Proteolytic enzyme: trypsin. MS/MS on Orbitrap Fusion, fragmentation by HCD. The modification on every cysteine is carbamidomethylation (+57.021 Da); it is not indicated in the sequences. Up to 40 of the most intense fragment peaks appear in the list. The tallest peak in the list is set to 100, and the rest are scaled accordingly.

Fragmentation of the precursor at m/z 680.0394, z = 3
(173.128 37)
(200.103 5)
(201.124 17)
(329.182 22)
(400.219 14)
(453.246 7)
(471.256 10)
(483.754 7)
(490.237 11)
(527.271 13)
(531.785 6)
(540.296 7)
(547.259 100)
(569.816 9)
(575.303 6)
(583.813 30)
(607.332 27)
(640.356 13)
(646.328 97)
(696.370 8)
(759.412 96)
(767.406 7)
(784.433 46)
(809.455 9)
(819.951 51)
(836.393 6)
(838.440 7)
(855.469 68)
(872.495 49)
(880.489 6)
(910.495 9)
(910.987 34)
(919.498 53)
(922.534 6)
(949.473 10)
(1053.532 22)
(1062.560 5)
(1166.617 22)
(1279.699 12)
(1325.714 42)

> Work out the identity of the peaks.
490.237: y4
547.259: y5
646.328: y6
759.412: y7
872.495: y8
1325.714: y12
784.433: y15++
819.951: y16++
855.469: y17++
919.498: y18++
201.124: b2
329.182: b3
400.219: b4
471.256: b5
1053.532: b11
527.271: b11++
1166.617: b12
583.813: b12++
1279.699: b13
640.356: b13++
910.495: y18-H2O++
910.987: y18-NH3++
453.246: b5-H2O
696.370: b8-NH3
575.303: b12-NH3++
173.128: a2
200.103: QA internal

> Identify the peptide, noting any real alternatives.
TVQAAGGKPENILLVGNNSR 0.99

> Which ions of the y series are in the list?
y4, y5, y6, y7, y8, y12, y15, y16, y17 and y18.

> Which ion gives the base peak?
Identity of m/z 547.259: y5 - the last 5 residues (GNNSR), charge 1+.

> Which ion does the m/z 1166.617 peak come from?
That peak, m/z 1166.617, is b12: the first 12 residues (TVQAAGGKPENI), charge 1+.